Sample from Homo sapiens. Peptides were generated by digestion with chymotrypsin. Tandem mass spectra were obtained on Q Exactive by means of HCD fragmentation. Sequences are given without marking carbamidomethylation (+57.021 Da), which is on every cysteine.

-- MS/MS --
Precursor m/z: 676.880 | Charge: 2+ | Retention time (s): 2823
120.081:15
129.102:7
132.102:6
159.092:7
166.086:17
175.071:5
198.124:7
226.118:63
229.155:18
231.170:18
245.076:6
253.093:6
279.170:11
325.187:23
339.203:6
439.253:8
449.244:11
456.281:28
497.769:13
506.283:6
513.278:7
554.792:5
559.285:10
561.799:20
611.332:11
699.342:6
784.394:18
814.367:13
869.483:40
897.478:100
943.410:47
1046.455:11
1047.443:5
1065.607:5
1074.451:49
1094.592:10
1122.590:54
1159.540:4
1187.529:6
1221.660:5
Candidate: SSLDRPQLPQVL
Est. probability: 0.99
Molecular formula: C59H101N17O19 | Calculated monoisotopic mass: 1351.7460 Da | Matched intensity: 65% | Bonds covered: 8 of 11 | Organism: Homo sapiens | Residues whose order the peaks leave open: D4-R5, P6-Q7
Labelled peaks: 132.102 -> y(1) | 231.170 -> y(2) | 456.281 -> y(4) | 1065.607 -> y(9) | 175.071 -> b(2) | 559.285 -> b(5) | 784.394 -> b(7) | 897.478 -> b(8) | 449.244 -> b(8) 2+ | 497.769 -> b(9) 2+ | 1122.590 -> b(10) | 561.799 -> b(10) 2+ | 1221.660 -> b(11) | 611.332 -> b(11) 2+ | 439.253 -> y(4)-NH3 | 869.483 -> a(8) | 1094.592 -> a(10) | 198.124 -> int PQ-CO | 226.118 -> int PQ | 325.187 -> int PQV | 339.203 -> int PQL